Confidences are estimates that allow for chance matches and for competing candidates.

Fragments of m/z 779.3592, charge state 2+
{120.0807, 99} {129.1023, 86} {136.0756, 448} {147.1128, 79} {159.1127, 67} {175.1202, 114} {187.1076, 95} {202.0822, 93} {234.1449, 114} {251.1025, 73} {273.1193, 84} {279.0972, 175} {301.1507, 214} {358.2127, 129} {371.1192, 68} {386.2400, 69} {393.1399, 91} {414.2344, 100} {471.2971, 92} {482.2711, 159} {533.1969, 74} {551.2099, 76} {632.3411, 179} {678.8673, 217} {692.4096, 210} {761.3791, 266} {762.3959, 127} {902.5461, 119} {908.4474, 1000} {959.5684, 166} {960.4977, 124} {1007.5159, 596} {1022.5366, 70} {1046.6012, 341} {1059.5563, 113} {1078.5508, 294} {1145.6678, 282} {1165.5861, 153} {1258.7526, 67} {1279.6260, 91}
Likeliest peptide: YDNSAVFETNLER [almost certain]
Mods: none
Explained intensity: 56%
Neutral mass: 1556.704 Da
Explained peaks:
120.0807: imm. F
136.0756: imm. Y
175.1202: y1
202.0822: internal-NS
251.1025: a2
273.1193: internal-NSA
279.0972: b2
393.1399: b3
533.1969: b5-H2O
551.2099: b5
632.3411: y5
761.3791: y6
908.4474: y7
1007.5159: y8
1078.5508: y9
1165.5861: y10
1279.6260: y11
Probable second peptide in the scan: ATGAIVSGPIPLPTHK, 2+, precursor 779.95. Ions: y1 147.1128, b4 301.1507, b5 414.2344, y4 482.2711, y6 692.4096, y8 902.5461, y9 959.5684, y10 1046.6012, y11 1145.6678, y12 1258.7526

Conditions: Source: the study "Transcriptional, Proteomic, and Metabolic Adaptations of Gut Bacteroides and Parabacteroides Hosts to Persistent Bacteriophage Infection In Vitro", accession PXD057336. Proteins were proteolysed with trypsin. Instrument: Orbitrap Exploris 480 (fragmentation by HCD).